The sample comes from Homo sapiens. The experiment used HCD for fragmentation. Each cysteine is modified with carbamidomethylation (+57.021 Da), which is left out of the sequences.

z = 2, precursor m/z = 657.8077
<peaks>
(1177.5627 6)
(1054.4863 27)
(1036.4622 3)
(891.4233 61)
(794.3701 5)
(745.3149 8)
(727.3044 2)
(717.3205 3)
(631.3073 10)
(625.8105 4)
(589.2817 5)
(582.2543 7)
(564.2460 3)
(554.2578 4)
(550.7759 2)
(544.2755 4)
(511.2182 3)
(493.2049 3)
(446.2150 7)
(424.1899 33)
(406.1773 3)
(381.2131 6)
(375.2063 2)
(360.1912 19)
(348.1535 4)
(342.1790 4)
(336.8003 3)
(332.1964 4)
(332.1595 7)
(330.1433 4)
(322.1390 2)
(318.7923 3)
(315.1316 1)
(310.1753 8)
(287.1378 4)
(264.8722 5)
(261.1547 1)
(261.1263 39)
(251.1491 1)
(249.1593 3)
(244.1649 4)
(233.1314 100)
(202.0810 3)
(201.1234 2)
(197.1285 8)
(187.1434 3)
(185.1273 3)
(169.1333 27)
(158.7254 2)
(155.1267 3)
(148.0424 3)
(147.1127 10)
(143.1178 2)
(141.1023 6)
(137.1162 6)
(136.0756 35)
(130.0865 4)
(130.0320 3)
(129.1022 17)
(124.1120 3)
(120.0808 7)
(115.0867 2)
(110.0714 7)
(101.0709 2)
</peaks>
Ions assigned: 233.1314 -> a2 | 891.4233 -> y7 | 261.1263 -> b2 | 136.0756 -> immonium Y | 424.1899 -> b3 | 1054.4863 -> y8 | 360.1912 -> b3-CH4SO | 129.1022 -> y1-H2O | 631.3073 -> y5 | 147.1127 -> y1 | 745.3149 -> internal-PYSYAY | 310.1753 -> y2 | 197.1285 -> b2-CH4SO | 582.2543 -> internal-PYSYA | 446.2150 -> y7²⁺ | 381.2131 -> y3 | 794.3701 -> y6 | 130.0865 -> y1-NH3 | 348.1535 -> internal-PYS | 544.2755 -> y4 | 625.8105 -> parent-CH4SO²⁺ | 330.1433 -> internal-PYS-H2O | 511.2182 -> internal-YPYS | 406.1773 -> b3-H2O | 322.1390 -> internal-SYA
Proposed peptide: M(+15.99)IYPYSYAYK (very high)
Modifications: oxidation on M1
Chemical formula: C64H87N11O17S
Order taken from the database: M1-I2